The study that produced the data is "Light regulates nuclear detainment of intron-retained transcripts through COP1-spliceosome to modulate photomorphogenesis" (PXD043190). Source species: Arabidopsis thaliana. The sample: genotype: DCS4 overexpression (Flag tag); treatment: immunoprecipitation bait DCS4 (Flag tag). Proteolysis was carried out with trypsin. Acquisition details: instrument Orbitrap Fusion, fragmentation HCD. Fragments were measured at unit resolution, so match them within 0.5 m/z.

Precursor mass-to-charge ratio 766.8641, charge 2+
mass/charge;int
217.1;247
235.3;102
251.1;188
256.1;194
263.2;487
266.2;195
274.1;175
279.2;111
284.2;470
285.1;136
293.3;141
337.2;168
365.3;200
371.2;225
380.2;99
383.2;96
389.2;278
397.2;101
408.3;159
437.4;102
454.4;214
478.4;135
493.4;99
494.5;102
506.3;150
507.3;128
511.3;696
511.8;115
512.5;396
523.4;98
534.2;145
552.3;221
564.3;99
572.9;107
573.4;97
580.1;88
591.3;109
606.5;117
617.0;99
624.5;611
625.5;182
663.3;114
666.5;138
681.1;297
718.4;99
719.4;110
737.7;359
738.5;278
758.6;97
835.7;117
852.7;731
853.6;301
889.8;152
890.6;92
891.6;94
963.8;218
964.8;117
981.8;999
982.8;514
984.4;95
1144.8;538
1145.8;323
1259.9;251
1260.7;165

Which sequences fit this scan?
GDTDYEDLLGGLHK
Estimated confidence: secure
Lower-ranked matches: none

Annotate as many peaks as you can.
ion	m/z
y9	981.8
y8	852.7
y5	511.3
y6	624.5
y10	1144.8
y9 isotope	982.8
y2	284.2
y7	737.7
y10 isotope	1145.8
y8 isotope	853.6
y12 2+ or b6	681.1
b4	389.2
y11	1259.9
b4-H2O	371.2
b5	552.3
y4	454.4
b3-H2O	256.1
y6 isotope	625.5
b3	274.1
y11 isotope	1260.7
b5-H2O	534.2
y8-NH3	835.7
y6-H2O	606.5
b6-H2O	663.3
y4-NH3	437.4
y5-NH3	494.5
y3	397.2
y5-H2O	493.4
b8-H2O	891.6